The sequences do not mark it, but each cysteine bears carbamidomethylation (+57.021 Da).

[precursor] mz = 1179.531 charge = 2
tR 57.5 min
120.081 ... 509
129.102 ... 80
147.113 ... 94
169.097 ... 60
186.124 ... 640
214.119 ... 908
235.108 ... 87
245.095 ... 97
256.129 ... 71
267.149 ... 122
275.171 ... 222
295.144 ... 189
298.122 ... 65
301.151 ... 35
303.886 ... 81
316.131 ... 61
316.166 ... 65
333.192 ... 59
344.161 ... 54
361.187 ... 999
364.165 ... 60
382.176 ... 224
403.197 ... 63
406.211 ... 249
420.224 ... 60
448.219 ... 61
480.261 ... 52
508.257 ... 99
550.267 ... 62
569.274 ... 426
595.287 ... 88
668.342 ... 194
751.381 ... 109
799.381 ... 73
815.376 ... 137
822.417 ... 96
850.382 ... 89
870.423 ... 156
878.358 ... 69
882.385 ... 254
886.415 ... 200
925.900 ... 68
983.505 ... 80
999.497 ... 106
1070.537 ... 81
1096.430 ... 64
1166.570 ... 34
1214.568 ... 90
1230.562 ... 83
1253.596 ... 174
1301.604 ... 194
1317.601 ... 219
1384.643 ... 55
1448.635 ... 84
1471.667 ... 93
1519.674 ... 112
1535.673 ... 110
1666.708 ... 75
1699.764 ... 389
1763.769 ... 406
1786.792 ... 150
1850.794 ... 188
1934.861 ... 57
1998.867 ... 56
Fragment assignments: 147.113 -> y1 | 275.171 -> y3 | 406.211 -> y4 | 569.274 -> y5 | 668.342 -> y6 | 815.376 -> y7 | 886.415 -> y8 | 999.497 -> y9 | 1070.537 -> y10 | 1230.562 -> y11 | 1317.601 -> y12 | 1448.635 -> y13 | 1535.673 -> y14 | 1666.708 -> y15 | 1763.769 -> y16 | 882.385 -> y16^2+ | 1850.794 -> y17 | 925.900 -> y17^2+ | 214.119 -> b2 | 361.187 -> b3 | 508.257 -> b4 | 595.287 -> b5 | 129.102 -> y1-H2O | 751.381 -> y7-CH4SO | 822.417 -> y8-CH4SO | 1166.570 -> y11-CH4SO | 1253.596 -> y12-CH4SO | 1384.643 -> y13-CH4SO | 1471.667 -> y14-CH4SO | 1699.764 -> y16-CH4SO | 850.382 -> y16-CH4SO^2+ | 1786.792 -> y17-CH4SO | 344.161 -> b3-NH3 | 186.124 -> a2 | 333.192 -> a3 | 480.261 -> a4 | 235.108 -> internal FS | 267.149 -> internal FF-CO | 295.144 -> internal FF | 298.122 -> internal SPM-H2O | 316.131 -> internal SPM | 364.165 -> internal FFS-H2O | 382.176 -> internal FFS | 120.081 -> immonium F
Putative peptide: NVFFSPMSMSCALAM[Oxidation]VYMGAK (98%)
Modified residues: oxidation on M15; Molecular formula: C103H160N24O29S5; Calculated mass: 2357.0387 Da; Explained intensity: 84%; Bonds covered: 18 of 20; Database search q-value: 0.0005; Source protein: Serpin B6 (SERPINB6, P35237); Protein positions: 26-46; Precursor neutral mass: 2357.047 Da; Order taken from the database: N1-V2, G19-A20

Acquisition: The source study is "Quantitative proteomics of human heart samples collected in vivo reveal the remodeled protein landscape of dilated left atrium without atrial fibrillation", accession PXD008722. The sample was taken from Homo sapiens. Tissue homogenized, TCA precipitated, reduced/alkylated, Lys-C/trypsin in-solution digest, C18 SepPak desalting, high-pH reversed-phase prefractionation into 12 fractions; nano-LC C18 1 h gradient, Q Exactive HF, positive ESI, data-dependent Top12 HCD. Sample conditions: material: right atrium biopsy; clinical group: mitral valve regurgitation; fraction: 7. Peptides were produced with trypsin as the protease. These are HCD spectra.